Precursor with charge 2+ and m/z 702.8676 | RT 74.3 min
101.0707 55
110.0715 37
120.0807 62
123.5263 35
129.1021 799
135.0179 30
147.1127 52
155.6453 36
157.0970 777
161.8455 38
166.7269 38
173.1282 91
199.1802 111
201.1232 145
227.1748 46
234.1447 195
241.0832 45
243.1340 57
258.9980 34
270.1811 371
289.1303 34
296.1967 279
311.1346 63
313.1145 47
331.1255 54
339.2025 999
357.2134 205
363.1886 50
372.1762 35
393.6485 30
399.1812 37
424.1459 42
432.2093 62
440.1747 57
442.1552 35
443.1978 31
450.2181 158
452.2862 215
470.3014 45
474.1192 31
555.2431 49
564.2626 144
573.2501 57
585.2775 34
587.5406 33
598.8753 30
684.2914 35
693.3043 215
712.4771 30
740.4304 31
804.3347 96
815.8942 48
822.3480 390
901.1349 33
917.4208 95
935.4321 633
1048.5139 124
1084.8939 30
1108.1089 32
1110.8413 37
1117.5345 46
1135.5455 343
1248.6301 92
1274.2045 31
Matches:
#1 [+43.0058]-IISIIEENSESK | firm
Formula: C59H101N15O24 | Precursor neutral mass: 1403.721 Da | Residues whose order the peaks leave open: none
Fragment assignments:
101.0707 55 ?
110.0715 37 ?
120.0807 62 ?
123.5263 35 ?
129.1021 799 a1
135.0179 30 ?
147.1127 52 y1
155.6453 36 ?
157.0970 777 b1
161.8455 38 ?
166.7269 38 ?
173.1282 91 int(IS-CO)
199.1802 111 int(II-CO)
201.1232 145 int(IS)
227.1748 46 int(II)
234.1447 195 y2
241.0832 45 ?
243.1340 57 int(IE)
258.9980 34 ?
270.1811 371 b2
289.1303 34 ?
296.1967 279 ?
311.1346 63 ?
313.1145 47 int(ENS-H2O)
331.1255 54 int(ENS)
339.2025 999 b3-H2O
357.2134 205 b3
363.1886 50 y3
372.1762 35 int(IEE)
393.6485 30 ?
399.1812 37 ?
424.1459 42 ?
432.2093 62 y4-H2O
440.1747 57 ?
442.1552 35 ?
443.1978 31 ?
450.2181 158 y4
452.2862 215 b4-H2O
470.3014 45 b4
474.1192 31 ?
555.2431 49 ?
564.2626 144 y5
573.2501 57 ?
585.2775 34 ?
587.5406 33 ?
598.8753 30 ?
684.2914 35 ?
693.3043 215 y6
712.4771 30 ?
740.4304 31 ?
804.3347 96 y7-H2O
815.8942 48 ?
822.3480 390 y7
901.1349 33 ?
917.4208 95 y8-H2O
935.4321 633 y8
1048.5139 124 y9
1084.8939 30 ?
1108.1089 32 ?
1110.8413 37 ?
1117.5345 46 y10-H2O
1135.5455 343 y10
1248.6301 92 y11
1274.2045 31 ?

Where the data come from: The sample material stems from Homo sapiens. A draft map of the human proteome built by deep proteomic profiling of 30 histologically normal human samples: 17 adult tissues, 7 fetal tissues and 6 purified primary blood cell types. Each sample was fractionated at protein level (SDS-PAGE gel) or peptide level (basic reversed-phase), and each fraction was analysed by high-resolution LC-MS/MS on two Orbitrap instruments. The sample: clinical group: histologically normal; time: adult; material: lung; extract: basic reversed-phase peptide fractionation; method: basic reversed-phase fractionation, LTQ Orbitrap Velos; fraction: 12. MS/MS fragmentation: HCD.